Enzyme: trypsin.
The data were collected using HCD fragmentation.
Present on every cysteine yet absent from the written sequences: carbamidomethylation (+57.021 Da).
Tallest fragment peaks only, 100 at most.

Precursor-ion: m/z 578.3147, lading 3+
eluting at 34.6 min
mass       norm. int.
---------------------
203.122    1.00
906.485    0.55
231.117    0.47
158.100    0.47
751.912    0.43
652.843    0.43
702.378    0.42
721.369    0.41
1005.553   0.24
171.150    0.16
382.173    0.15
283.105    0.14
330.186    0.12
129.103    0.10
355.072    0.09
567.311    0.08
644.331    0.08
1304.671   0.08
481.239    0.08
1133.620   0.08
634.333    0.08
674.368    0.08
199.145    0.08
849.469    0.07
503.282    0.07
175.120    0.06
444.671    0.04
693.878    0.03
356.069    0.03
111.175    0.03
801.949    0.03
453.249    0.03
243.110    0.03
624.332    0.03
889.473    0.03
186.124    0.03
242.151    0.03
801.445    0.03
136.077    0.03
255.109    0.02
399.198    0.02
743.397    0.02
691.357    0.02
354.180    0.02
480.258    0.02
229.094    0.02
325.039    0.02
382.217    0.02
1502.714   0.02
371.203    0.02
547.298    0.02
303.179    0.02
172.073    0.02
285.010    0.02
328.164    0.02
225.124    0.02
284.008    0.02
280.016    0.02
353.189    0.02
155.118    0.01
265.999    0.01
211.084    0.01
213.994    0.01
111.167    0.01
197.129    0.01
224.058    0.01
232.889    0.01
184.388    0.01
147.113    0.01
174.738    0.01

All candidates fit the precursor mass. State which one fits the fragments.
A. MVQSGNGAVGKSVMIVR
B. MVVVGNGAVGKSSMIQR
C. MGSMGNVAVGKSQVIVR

B, that is, MVVVGNGAVGKSSMIQR. The counts of b and y ions that match are 4 for A, 18 for B and 2 for C.

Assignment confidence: confident, 99%
Identified fragments:
a2	203.12
y8	906.49
b2	231.12
y15^2+	751.91
y13^2+	652.84
y14^2+	702.38
y6	721.37
y9	1005.55
internal VV-CO	171.15
b3	330.19
y11^2+	567.31
y13-NH3^2+	644.33
y13	1304.67
y11	1133.62
y5	634.33
internal VV	199.15
y7	849.47
y9^2+	503.28
y1	175.12
y16^2+ 13C	801.95
internal NGA	243.11
y12^2+	624.33
internal GK	186.12
internal IQ	242.15
y16^2+	801.45
y15-NH3^2+	743.40
internal GNG	229.09
y2	303.18
internal GN	172.07
internal VGNG	328.16